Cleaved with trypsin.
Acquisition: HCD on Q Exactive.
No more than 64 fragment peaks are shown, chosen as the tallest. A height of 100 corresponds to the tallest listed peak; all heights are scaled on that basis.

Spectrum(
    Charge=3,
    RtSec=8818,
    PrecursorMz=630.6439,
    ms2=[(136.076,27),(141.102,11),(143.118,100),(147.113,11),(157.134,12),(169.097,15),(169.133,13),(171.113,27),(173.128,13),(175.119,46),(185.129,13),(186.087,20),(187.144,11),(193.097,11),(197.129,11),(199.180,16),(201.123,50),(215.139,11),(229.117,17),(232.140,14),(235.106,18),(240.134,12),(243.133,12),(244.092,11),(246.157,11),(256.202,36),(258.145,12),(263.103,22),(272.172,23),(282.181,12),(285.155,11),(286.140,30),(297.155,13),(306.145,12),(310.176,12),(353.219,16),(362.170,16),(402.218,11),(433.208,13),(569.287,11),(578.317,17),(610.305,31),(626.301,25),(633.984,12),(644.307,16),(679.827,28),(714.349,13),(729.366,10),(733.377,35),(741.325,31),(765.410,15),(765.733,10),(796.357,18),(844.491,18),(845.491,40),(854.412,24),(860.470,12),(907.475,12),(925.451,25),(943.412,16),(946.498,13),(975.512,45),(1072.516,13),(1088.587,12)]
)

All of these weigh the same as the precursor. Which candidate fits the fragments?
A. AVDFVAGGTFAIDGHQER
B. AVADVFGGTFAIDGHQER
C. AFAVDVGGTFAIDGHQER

AVDFVAGGTFAIDGHQER, labeled A.

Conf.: 0.99
Fragment matches: 143.118 is a(2) | 171.113 is b(2) | 175.119 is y(1) | 186.087 is AGG internal | 258.145 is a(3) | 285.155 is VAGG internal | 286.140 is b(3) | 306.145 is GTF internal | 362.170 is VDF internal | 433.208 is b(4) | 626.301 is y(5) | 644.307 is y(12)^2 | 679.827 is y(13)^2 | 729.366 is y(14)^2 | 741.325 is y(6) | 854.412 is y(7) | 925.451 is y(8) | 1072.516 is y(9)